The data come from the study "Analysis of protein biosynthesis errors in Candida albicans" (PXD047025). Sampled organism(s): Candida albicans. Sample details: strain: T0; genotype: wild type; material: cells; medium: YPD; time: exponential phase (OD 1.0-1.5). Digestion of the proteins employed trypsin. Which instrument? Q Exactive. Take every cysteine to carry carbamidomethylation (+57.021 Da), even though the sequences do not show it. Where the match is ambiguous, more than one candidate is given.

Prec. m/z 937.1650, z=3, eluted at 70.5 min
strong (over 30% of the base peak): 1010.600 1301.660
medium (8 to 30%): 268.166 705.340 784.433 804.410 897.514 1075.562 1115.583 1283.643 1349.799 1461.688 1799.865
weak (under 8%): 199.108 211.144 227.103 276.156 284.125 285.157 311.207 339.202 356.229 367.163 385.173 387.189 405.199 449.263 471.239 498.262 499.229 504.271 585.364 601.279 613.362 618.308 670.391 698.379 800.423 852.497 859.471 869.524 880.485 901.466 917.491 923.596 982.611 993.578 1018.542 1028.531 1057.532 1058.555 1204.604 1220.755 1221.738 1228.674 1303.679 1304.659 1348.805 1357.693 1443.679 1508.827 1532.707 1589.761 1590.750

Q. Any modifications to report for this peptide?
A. No modification to report.

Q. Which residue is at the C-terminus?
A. Lysine (K).

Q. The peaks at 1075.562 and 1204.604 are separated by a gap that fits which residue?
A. Peak-to-peak difference 129.042; matches glutamate (E), residue mass 129.043.

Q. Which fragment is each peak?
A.
  199.108 internal PE-CO
  211.144 internal LP
  227.103 internal PE
  268.166 internal PLG
  276.156 y2
  284.125 internal PEG
  285.157 internal GNI
  339.202 internal PLGA
  385.173 internal PEGT
  387.189 y3-H2O
  405.199 y3
  449.263 b9^2
  504.271 y4
  601.279 y5-NH3
  613.362 b6
  618.308 y5
  670.391 b7
  705.340 y6
  784.433 b8
  804.410 y7
  869.524 a9
  880.485 b9-NH3
  897.514 b9
  917.491 y8
  982.611 a10
  993.578 b10-NH3
  1010.600 b10
  1018.542 y9
  1075.562 y10
  1204.604 y11
  1283.643 y12-H2O
  1301.660 y12
  1348.805 b14
  1349.799 b14 isotope
  1443.679 y13-H2O
  1461.688 y13
  1508.827 b15
  1532.707 y14
  1589.761 y15
  1799.865 y17

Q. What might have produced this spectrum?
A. KASLNVGNILPLGACPEGTIVSNVEEK (prob. 0.99)

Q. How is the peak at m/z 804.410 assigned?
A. The annotation at m/z 804.410 is y7, which stands for the last 7 residues (VSNVEEK), charge 1+.